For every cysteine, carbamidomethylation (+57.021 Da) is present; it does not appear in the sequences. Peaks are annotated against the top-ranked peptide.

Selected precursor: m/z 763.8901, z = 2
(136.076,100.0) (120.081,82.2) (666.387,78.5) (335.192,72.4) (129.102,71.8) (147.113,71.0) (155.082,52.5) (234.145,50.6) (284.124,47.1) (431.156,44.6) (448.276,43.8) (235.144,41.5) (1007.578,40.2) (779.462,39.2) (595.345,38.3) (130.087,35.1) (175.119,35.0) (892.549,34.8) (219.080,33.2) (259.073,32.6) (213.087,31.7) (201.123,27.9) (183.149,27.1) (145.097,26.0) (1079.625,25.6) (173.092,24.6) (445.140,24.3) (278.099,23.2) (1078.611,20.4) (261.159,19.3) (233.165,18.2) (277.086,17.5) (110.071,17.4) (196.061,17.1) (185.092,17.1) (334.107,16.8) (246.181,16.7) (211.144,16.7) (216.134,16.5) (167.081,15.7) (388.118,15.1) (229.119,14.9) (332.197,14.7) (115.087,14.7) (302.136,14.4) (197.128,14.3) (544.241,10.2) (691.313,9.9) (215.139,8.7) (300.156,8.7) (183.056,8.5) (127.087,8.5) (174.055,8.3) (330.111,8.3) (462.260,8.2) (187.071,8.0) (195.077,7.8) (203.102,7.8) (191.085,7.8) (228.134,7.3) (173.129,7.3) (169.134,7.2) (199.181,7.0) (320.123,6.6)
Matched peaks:
mz,ion
120.081,immonium F
129.102,y1-H2O
130.087,y1-NH3
145.097,a2
147.113,y1
155.082,b2-H2O
173.092,b2
187.071,int AD
191.085,int M(ox)A-CO
197.128,int LT-H2O
201.123,int DL-CO
215.139,int LT
216.134,y2-H2O
219.080,int M(ox)A
229.119,int DL
233.165,int FL-CO
234.145,y2
259.073,int EM(ox)-H2O
261.159,int FL
277.086,int EM(ox)
284.124,b3-H2O
300.156,int ADL
302.136,b3
332.197,int LAF
334.107,int M(ox)AD
335.192,y3
431.156,b4-H2O
448.276,y4
595.345,y5
666.387,y6
779.462,y7
892.549,y8
1007.578,y9
1078.611,y10
Possible sequences:
* ATEM(ox)ADLLAFLTSK: 0.99
Intensity explained: 68%
Residues the ladder does not order: A1-T2

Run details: The study covers Spodoptera frugiperda and Trichoplusia ni. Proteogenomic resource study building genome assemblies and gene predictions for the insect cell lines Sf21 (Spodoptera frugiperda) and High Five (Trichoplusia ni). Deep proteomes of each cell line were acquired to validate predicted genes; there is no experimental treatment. The protein sample was treated with trypsin for digestion. Note that fragments of known charge are reported as if singly charged.